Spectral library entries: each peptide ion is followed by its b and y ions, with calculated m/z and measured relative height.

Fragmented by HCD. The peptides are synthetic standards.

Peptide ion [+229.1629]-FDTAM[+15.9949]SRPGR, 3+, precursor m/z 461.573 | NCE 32
165.100 [0.07] <y3^2+>; 175.119 [0.27] <y1>; 232.140 [0.02] <y2>; 243.151 [0.21] <y4^2+>
286.667 [0.29] <y5^2+>; 329.193 [0.69] <y3>; 377.239 [0.12] <b1>; 395.703 [0.02] <y7^2+>
446.227 [0.36] <y8^2+>; 485.294 [0.01] <y4>; 492.266 [1.00] <b2>; 503.740 [0.08] <y9^2+>
527.763 [0.08] <b7^2+>; 593.313 [0.66] <b3>; 604.800 [0.11] <b9^2+>; 664.350 [0.62] <b4>
719.362 [0.02] <y6>; 811.386 [0.04] <b5>

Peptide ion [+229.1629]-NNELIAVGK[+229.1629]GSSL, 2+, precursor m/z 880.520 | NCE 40
219.134 [0.01] <y2>; 344.213 [0.34] <b1>; 458.256 [0.28] <b2>; 587.299 [1.00] <b3>
699.429 [0.07] <b9^2+>; 700.383 [0.76] <b4>; 720.445 [0.10] <y5>; 727.940 [0.03] <b10^2+>
771.456 [0.04] <b11^2+>; 777.467 [0.38] <y6>; 813.467 [0.49] <b5>; 814.972 [0.02] <b12^2+>
876.535 [0.19] <y7>; 884.504 [0.43] <b6>; 947.572 [0.28] <y8>; 983.572 [0.13] <b7>
1040.594 [0.03] <b8>; 1060.656 [0.09] <y9>; 1173.740 [0.04] <y10>; 1302.783 [0.01] <y11>
1416.826 [0.01] <y12>

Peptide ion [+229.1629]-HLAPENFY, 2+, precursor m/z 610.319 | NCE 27
182.081 [0.06] <y1>; 324.705 [0.03] <b4^2+>; 329.150 [0.19] <y2>; 367.229 [0.06] <b1>
389.226 [0.12] <b5^2+>; 443.193 [0.06] <y3>; 446.248 [0.85] <b6^2+>; 480.313 [0.17] <b2>
519.782 [0.43] <b7^2+>; 551.350 [1.00] <b3>; 669.288 [0.18] <y5>; 740.325 [0.02] <y6>
777.446 [0.15] <b5>; 891.489 [0.28] <b6>; 1038.557 [0.02] <b7>

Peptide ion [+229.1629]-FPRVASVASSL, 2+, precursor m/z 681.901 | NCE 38
132.102 [0.39] <y1>; 219.134 [1.00] <y2>; 306.166 [0.16] <y3>; 377.239 [0.62] <b1>
400.753 [0.10] <b5^2+>; 444.269 [0.31] <b6^2+>; 474.291 [0.01] <b2>; 493.803 [0.48] <b7^2+>
529.321 [0.88] <b8^2+>; 572.837 [0.88] <b9^2+>; 616.353 [0.60] <b10^2+>; 630.393 [0.05] <b3>
729.461 [0.02] <b4>; 800.498 [0.03] <b5>; 887.530 [0.11] <b6>; 986.563 [0.56] <y10>
1057.636 [0.18] <b8>; 1144.668 [0.12] <b9>; 1231.700 [0.04] <b10>

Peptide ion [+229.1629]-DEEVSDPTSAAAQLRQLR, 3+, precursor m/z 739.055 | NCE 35
175.119 [0.20] <y1>; 288.203 [0.02] <y2>; 345.197 [0.10] <b1>; 416.262 [0.04] <y3>
442.775 [0.01] <y7^2+>; 474.240 [0.07] <b2>; 478.293 [0.01] <y8^2+>; 513.812 [0.02] <y9^2+>
557.328 [0.02] <y10^2+>; 603.282 [0.15] <b3>; 607.852 [0.01] <y11^2+>; 656.378 [1.00] <y12^2+>
702.351 [0.06] <b4>; 757.408 [0.01] <y14^2+>; 789.383 [0.03] <b5>; 806.942 [0.02] <y15^2+>
871.463 [0.01] <y16^2+>; 904.410 [0.27] <b6>; 935.984 [0.02] <y17^2+>; 1021.024 [0.02] <b17^2+>

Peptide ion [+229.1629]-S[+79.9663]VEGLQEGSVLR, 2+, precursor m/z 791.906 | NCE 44
175.119 [1.00] <y1>; 288.203 [0.16] <y2>; 387.271 [0.08] <y3>; 397.169 [0.29] <b1>
474.303 [0.05] <y4>; 531.325 [0.45] <y5>; 625.280 [0.05] <b3>; 660.367 [0.07] <y6>
682.301 [0.12] <b4>; 788.426 [0.06] <y7>; 795.385 [0.06] <b5>; 901.510 [0.04] <y8>
958.532 [0.20] <y9>; 1087.574 [0.07] <y10>; 1186.643 [0.07] <y11>

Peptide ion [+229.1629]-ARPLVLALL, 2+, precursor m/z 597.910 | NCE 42
132.102 [0.10] <y1>; 245.186 [0.20] <y2>; 301.207 [0.02] <b1>; 334.226 [0.16] <b4^2+>
383.760 [0.39] <b5^2+>; 429.307 [0.01] <y4>; 440.303 [1.00] <b6^2+>; 457.308 [0.10] <b2>
475.821 [0.99] <b7^2+>; 532.363 [0.15] <b8^2+>; 667.445 [0.05] <b4>; 738.512 [0.12] <y7>
766.514 [0.15] <b5>; 879.598 [0.16] <b6>; 950.635 [0.22] <b7>; 1063.719 [0.01] <b8>

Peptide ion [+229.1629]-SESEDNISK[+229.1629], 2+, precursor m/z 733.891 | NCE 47
317.202 [0.47] <b1>; 376.276 [0.72] <y1>; 446.245 [0.56] <b2>; 463.308 [0.54] <y2>
533.277 [0.30] <b3>; 576.392 [0.11] <y3>; 662.319 [0.27] <b4>; 690.435 [0.16] <y4>
777.346 [1.00] <b5>; 891.389 [0.59] <b6>

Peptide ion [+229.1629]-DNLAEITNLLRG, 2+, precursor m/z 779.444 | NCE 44
232.140 [0.15] <y2>; 345.197 [0.68] <b1>; 458.309 [0.10] <y4>; 459.240 [0.67] <b2>
572.324 [0.58] <b3>; 643.361 [0.56] <b4>; 673.399 [0.09] <y6>; 772.404 [1.00] <b5>
786.483 [0.18] <y7>; 885.488 [0.19] <b6>; 915.526 [0.07] <y8>; 986.536 [0.18] <b7>
1099.647 [0.06] <y10>; 1100.578 [0.10] <b8>; 1213.663 [0.20] <b9>

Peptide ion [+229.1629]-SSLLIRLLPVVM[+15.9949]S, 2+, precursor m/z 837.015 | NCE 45
253.085 [0.08] <y2>; 317.202 [0.21] <b1>; 404.234 [0.25] <b2>; 450.297 [0.44] <b6^2+>
506.839 [0.12] <b7^2+>; 517.318 [0.50] <b3>; 563.381 [0.22] <b8^2+>; 611.908 [0.30] <b9^2+>
630.402 [1.00] <b4>; 661.442 [0.19] <b10^2+>; 710.976 [0.09] <b11^2+>; 743.486 [0.24] <b5>
899.588 [0.04] <b6>; 1125.756 [0.04] <b8>

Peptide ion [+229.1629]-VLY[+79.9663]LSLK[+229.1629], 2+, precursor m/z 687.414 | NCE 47
329.239 [1.00] <b1>; 376.276 [0.50] <y1>; 442.323 [0.48] <b2>; 489.360 [0.14] <y2>
576.392 [0.19] <y3>; 685.352 [0.21] <b3>; 689.476 [0.08] <y4>; 798.436 [0.05] <b4>
885.468 [0.03] <b5>; 932.506 [0.01] <y5>; 1045.590 [0.01] <y6>

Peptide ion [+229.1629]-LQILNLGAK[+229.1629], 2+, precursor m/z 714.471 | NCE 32
343.254 [0.88] <b1>; 376.276 [0.49] <y1>; 447.313 [0.25] <y2>; 471.313 [1.00] <b2>
504.334 [0.99] <y3>; 584.397 [0.79] <b3>; 617.418 [0.45] <y4>; 697.481 [0.72] <b4>
731.461 [0.88] <y5>; 811.524 [0.62] <b5>; 844.545 [0.97] <y6>; 924.608 [0.55] <b6>
957.629 [0.58] <y7>; 981.629 [0.24] <b7>; 1052.667 [0.27] <b8>; 1085.688 [0.77] <y8>

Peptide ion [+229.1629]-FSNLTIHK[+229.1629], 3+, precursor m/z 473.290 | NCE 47
257.171 [0.40] <y2^2+>; 313.713 [0.01] <y3^2+>; 376.276 [1.00] <y1>; 377.239 [0.28] <b1>
464.271 [0.37] <b2>; 513.335 [0.41] <y2>; 578.314 [0.96] <b3>; 626.419 [0.04] <y3>
691.398 [0.15] <b4>; 727.466 [0.01] <y4>; 792.445 [0.05] <b5>

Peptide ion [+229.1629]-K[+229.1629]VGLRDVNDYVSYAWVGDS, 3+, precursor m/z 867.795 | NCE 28
106.050 [0.01] <y1>; 221.077 [0.06] <y2>; 278.098 [0.03] <y3>; 377.167 [0.13] <y4>
563.246 [0.07] <y5>; 564.369 [0.05] <b6^2+>; 634.283 [0.02] <y6>; 670.924 [0.01] <b8^2+>
728.438 [0.18] <b9^2+>; 809.969 [0.10] <b10^2+>; 859.504 [0.24] <b11^2+>; 903.020 [0.21] <b12^2+>
984.551 [0.23] <b13^2+>; 1020.070 [1.00] <b14^2+>; 1113.110 [0.28] <b15^2+>; 1162.644 [0.03] <b16^2+>
1191.155 [0.02] <b17^2+>